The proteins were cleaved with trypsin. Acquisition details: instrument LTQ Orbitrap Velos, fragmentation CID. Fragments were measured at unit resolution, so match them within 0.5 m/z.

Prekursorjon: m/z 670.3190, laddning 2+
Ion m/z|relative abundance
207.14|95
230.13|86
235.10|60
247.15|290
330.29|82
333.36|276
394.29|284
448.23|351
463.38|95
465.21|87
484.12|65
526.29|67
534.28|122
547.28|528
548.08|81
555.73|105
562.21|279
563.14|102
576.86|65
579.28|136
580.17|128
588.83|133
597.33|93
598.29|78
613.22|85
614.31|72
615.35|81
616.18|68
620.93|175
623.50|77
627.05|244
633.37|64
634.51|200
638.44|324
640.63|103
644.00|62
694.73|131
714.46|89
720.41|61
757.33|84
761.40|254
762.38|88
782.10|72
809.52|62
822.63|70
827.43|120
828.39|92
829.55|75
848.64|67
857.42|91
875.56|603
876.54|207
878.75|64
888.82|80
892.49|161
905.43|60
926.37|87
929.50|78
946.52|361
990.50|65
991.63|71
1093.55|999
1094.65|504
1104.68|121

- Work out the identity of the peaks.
  333.36: y3 +SAR, 448.23: y4 +D, 547.28: y5 +V, 761.40: y7 +VD, 875.56: y8 +N, 946.52: y9 +A, 1093.55: y10 +F, 620.93: y11²⁺ +M[Oxidation], 247.15: b2 +VM[Oxidation], 394.29: b3 +F, 465.21: b4 +A, 579.28: b5 +N, 892.49: b8 +VDV, 857.42: y8-H2O, 929.50: y9-NH3, 562.21: b5-NH3, 990.50: b9-NH3, 563.14: b5-NH3 13C, 762.38: y7 13C, 876.54: y8 13C, 1094.65: y10 13C

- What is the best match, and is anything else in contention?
  VM[Oxidation]FANVDVDSAR (99%)

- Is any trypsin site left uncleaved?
  Zero.

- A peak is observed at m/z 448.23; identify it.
  The signal at m/z 448.23 corresponds to y4, namely the last 4 residues (DSAR), charge 1+.

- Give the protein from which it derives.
  Thioredoxin domain-containing protein 8 (TXNDC8, A0A8D0J108), residues 52 to 63.

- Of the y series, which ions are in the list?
  y3, y4, y5, y7, y8, y9, y10 and y11.